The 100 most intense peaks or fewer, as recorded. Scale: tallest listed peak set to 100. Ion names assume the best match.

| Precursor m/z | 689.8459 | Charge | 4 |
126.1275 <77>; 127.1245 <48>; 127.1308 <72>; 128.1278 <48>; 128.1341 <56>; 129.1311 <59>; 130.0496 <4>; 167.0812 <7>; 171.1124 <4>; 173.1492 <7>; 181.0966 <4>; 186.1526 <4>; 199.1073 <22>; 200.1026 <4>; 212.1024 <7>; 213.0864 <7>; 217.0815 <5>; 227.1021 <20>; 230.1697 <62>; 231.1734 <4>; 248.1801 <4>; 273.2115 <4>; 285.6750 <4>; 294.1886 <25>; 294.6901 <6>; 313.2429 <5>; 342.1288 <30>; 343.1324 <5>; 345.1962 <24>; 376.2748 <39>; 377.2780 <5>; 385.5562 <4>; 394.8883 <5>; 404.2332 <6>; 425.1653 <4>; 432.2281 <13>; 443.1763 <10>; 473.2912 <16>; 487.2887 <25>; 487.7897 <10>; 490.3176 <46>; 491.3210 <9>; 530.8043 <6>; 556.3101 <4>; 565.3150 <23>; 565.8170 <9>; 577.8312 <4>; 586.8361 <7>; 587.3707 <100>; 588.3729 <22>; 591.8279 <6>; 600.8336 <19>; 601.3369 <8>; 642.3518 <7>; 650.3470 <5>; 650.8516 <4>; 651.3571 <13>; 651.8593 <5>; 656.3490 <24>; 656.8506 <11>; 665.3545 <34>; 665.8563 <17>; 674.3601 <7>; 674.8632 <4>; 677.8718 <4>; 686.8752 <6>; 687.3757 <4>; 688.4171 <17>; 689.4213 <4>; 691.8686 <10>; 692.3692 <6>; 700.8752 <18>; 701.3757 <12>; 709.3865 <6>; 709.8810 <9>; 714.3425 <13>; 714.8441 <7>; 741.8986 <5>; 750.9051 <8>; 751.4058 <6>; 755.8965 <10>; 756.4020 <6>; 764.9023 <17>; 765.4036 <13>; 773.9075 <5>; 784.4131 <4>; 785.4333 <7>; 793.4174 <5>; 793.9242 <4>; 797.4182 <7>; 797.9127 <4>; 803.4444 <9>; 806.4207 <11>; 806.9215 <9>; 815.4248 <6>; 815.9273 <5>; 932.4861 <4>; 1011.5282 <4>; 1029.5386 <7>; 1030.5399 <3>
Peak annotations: y1+ 376.2748, y2+ 490.3176, y3+ 587.3707, y3++ 294.1886, y5+ 803.4444, y6+ 932.4861, y7+ 1029.5386, b1+ 345.1962, b2+ 432.2281, b5++ 487.2887, b6++ 530.8043, b9++ 714.3425, y2-NH3+ 473.2912, y3-NH3++ 285.6750, y5-H2O+ 785.4333, y7-H2O+ 1011.5282, b7-H3PO4++ 565.3150, b8-H3PO4++ 600.8336, b10-H3PO4++ 700.8752, b11-H3PO4++ 764.9023, b12-H3PO4++ 815.4248, a2+ 404.2332, int TP-CO 171.1124, int TP-H2O 181.0966, int TP 199.1073, int AQ 200.1026, int PN 212.1024, int DT 217.0815, int PE 227.1021, int PED 342.1288, int TPED 443.1763, tag ion 230.1697, tag reporter 126.1275, tag reporter 127.1245, tag reporter 127.1308, tag reporter 128.1278, tag reporter 128.1341, tag reporter 129.1311, tag ion iso1 231.1734, y3++ iso1 294.6901, int PED iso1 343.1324, y1+ iso1 377.2780, b5++ iso1 487.7897, y2+ iso1 491.3210, b7-H3PO4++ iso1 565.8170, y3+ iso1 588.3729, b8-H3PO4++ iso1 601.3369, b10-H3PO4++ iso1 701.3757, b9++ iso1 714.8441, b11-H3PO4++ iso1 765.4036, b12-H3PO4++ iso1 815.9273, y7+ iso1 1030.5399
Call: [TMT6plex]-DSPSK[TMT6plex]SS[Phospho]AEAQTPEDTPNK[TMT6plex] [fairly high, 85%]; or [TMT6plex]-DSPSK[TMT6plex]S[Phospho]SAEAQTPEDTPNK[TMT6plex] [very low, 5%]; or [TMT6plex]-DSPSK[TMT6plex]SSAEAQT[Phospho]PEDTPNK[TMT6plex] [very low, 5%]
Localization is not certain.
Modified residues: a TMT 6/10/11-plex tag on the N-terminus, a TMT 6/10/11-plex tag on K5, phosphorylation on S7 and a TMT 6/10/11-plex tag on K19 | Chemical formula: C104[13C]12H190N26[15N]3O45P | Calculated mass: 2755.3522 Da | Error: +0.8 ppm | Intensity explained: 75% | Taxon: Homo sapiens | Neutral mass: 2755.354 Da | Residues whose order the peaks leave open: P3-K5, S7-E9, A10-T12, D15-T16

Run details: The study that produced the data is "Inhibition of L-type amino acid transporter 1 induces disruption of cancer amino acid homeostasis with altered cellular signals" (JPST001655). Material from Homo sapiens was analysed. Sample details: material: biliary tract cancer cells; strain: KKU-100; time: 15 min; extract: Fe(III)-IMAC phosphopeptide enrichment. For digestion, trypsin was used. Instrument: Q Exactive.